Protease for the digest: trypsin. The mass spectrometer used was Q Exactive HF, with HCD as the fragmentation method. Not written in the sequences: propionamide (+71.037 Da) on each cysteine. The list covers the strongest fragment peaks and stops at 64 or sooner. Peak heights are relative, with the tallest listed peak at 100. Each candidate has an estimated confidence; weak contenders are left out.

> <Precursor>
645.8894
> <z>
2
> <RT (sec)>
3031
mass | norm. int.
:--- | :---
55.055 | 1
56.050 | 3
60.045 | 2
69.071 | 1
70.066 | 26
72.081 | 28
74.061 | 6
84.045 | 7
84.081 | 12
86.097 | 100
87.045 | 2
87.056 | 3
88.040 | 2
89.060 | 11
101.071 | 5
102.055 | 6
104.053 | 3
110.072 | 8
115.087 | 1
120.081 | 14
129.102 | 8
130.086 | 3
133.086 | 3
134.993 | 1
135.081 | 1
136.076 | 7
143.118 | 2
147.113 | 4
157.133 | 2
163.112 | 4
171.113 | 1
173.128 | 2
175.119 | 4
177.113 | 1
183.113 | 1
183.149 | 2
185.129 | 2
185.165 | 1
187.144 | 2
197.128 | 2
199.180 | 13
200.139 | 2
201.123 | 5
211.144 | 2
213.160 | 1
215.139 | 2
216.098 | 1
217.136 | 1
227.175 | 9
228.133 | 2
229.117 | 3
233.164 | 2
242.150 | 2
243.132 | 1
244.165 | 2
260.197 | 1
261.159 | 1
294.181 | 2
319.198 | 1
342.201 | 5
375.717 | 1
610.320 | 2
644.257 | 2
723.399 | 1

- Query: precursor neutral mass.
  The m/z less the proton mass (1.00728), all multiplied by 2, is 1289.764 Da.

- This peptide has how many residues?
  It contains 11 residues.

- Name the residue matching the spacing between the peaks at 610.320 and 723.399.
  gap=113.079; residue=leucine or isoleucine (L/I); residue mass=113.084

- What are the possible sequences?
  LLLDLLYQTAK
Confidence: 0.98

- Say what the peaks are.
  74.061 (T immonium), 84.045 (Q-NH3 immonium), 84.081 (K-NH3 immonium), 86.097 (L/I immonium), 88.040 (D immonium), 101.071 (Q immonium), 129.102 (y1-H2O+), 130.086 (y1-NH3+), 136.076 (Y immonium), 147.113 (y1+), 199.180 (a2+), 200.139 (y2-H2O+), 201.123 (y2-NH3+), 227.175 (b2+), 229.117 (int(LD)), 319.198 (y3+), 342.201 (int(LLD)), 610.320 (y5+), 723.399 (y6+)

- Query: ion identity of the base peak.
  m/z 86.097 is assigned as L/I immonium, that is, the immonium ion of leucine or isoleucine.

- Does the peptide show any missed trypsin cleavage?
  Count: 0.

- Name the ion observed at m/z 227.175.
  m/z 227.175 is assigned as b2+, that is, the first 2 residues (LL), charge 1+.